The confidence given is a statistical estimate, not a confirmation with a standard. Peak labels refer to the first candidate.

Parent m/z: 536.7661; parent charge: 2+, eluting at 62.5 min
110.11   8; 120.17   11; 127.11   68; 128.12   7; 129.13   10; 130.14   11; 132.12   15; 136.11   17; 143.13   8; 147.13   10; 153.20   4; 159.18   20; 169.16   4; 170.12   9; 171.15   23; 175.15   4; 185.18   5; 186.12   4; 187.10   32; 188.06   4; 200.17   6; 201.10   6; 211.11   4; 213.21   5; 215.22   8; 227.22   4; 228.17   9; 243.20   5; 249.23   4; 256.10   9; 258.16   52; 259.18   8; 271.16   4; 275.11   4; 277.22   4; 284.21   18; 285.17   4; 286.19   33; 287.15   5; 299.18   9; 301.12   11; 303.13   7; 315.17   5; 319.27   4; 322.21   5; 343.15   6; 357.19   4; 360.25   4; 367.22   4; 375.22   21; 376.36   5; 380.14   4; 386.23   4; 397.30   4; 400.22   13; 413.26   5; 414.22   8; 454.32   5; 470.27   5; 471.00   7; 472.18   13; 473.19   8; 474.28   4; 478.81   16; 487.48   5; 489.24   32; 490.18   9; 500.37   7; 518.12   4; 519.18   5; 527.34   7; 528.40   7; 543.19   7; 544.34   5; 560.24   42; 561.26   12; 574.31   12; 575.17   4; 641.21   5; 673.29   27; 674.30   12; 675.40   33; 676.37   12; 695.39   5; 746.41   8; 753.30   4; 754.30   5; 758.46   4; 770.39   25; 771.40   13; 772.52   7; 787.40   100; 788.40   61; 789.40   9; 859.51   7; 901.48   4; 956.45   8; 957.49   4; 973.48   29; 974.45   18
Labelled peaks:
787.40,y6
788.40,y6 M+1
258.16,a2
560.24,y4
286.19,b2
489.24,y3
973.48,y7
673.29,y5
770.39,y6-NH3
375.22,y2
159.18,immonium W
974.45,y7 M+1
771.40,y6-NH3 M+1
400.22,b3
472.18,y3-NH3
674.30,y5 M+1
561.26,y4 M+1
130.14,y1-NH3
129.13,y1-H2O
147.13,y1
490.18,y3 M+1
956.45,y7-NH3
376.36,y2 M+1
957.49,y7-NH3 M+1
357.19,y2-H2O
First choice: VWNLANC(+125.05)K, 99%
Molecular formula: C48H73N13O13S; Precursor error: +0.5 ppm; Share of listed intensity explained: 49%; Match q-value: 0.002; Protein: Small ribosomal subunit protein RACK1 (RACK1, P63244); Order not fixed by the main ion series: none

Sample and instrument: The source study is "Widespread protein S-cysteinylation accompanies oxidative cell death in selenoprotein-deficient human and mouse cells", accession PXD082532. Organisms in this study: Homo sapiens and Mus musculus. Recorded for this sample: extract: in-gel tryptic digest. Proteins were digested with trypsin. MS2 spectra: HCD, acquired on Orbitrap Fusion Lumos. The fragment scans are low resolution (about ±0.5 m/z).